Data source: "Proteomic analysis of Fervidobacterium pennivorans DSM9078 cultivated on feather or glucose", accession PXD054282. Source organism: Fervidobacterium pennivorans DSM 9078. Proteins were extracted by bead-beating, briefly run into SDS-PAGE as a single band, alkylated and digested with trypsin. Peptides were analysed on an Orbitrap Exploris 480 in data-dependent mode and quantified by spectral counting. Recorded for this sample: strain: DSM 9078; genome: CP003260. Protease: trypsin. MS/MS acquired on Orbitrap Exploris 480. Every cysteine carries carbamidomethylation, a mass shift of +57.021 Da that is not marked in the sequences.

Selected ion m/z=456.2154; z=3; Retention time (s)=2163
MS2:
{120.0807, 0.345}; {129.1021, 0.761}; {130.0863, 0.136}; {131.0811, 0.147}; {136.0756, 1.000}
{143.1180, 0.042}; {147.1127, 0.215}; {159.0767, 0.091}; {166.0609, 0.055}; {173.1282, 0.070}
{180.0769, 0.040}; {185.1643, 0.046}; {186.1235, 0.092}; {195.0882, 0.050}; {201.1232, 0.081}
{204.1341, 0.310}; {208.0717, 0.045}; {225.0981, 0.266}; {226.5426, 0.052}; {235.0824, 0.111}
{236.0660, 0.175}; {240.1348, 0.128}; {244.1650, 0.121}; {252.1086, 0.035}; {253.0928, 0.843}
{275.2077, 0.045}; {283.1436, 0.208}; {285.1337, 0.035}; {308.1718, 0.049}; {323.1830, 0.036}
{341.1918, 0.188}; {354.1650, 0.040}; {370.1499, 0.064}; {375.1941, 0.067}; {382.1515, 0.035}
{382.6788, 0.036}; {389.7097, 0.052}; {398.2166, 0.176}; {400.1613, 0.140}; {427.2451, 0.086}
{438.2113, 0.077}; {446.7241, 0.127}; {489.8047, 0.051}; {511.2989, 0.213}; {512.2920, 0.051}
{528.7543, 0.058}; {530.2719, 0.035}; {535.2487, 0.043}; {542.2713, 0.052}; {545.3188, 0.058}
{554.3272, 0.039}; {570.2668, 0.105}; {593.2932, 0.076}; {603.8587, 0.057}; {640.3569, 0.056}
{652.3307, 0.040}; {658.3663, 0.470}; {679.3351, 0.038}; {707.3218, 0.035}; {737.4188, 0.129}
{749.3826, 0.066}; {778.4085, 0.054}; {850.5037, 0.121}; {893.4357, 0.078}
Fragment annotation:
| m/z | ion |
|---|---|
| 147.1127 | y1 |
| 244.1650 | y2 |
| 593.2932 | y5 |
| 778.4085 | y7 |
| 389.7097 | y7 2+ |
| 893.4357 | y8 |
| 528.7543 | y9 2+ |
| 129.1021 | y1-H2O |
| 130.0863 | y1-NH3 |
| 438.2113 | y8-H2O 2+ |
| 283.1436 | a2 |
| 120.0807 | imm. F |
| 136.0756 | imm. Y |
Candidates:
1. YFYDGKGEYPK (0.95)
Chemical formula: C66H87N13O19
Precursor error: +0.2 ppm
Share of listed intensity explained: 37%
Bond coverage: 6 of 10
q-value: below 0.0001
From protein: Zn-dependent protease-like protein (Ferpe_1908, H9UEL4)
Cleavage: one end was not made by the enzyme
Residues the ladder does not order: Y1-F2, G5-K6, G7-Y9